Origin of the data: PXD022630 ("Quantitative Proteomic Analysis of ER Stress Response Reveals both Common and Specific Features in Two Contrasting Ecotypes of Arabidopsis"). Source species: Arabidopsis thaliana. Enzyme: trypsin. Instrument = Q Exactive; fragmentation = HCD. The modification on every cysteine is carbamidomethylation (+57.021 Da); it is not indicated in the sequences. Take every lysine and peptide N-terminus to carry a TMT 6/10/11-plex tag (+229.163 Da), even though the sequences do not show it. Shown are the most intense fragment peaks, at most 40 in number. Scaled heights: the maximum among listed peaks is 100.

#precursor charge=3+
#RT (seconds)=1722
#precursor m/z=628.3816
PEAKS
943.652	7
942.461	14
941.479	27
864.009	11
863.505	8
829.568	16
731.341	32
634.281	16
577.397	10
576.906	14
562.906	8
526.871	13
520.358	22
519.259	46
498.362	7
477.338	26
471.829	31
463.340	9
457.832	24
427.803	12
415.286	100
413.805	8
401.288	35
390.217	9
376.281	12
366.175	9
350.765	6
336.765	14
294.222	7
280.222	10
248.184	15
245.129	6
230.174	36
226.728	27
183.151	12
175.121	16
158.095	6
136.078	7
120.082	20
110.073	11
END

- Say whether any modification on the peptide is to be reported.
  Yes, namely deamidation on N8.

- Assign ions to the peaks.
  y1 +R 175.121, y3 +QS 390.217, y4 +E 519.259, y5 +N(deam) 634.281, y6 +P 731.341, y6++ 366.175, y8 +PL 941.479, b1++ +K 294.222, b2++ +I 350.765, b3 +E 829.568, b3++ 415.286, b4++ +I 471.829, b5++ +P 520.358, b6++ +L 576.906, y1-NH3 158.095, y2-NH3 245.129, whole tag 230.174, b6++ iso1 577.397

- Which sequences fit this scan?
  KIEIPLPN(deam)EQSR
Confidence: 99%
Alternative assignments: none close

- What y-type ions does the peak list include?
  y1, y3, y4, y5, y6 and y8.

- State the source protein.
  26S proteasome regulatory subunit 10B homolog A (RPT4A, Q9SEI3), residues 304 to 315 (shared; other genes: 3).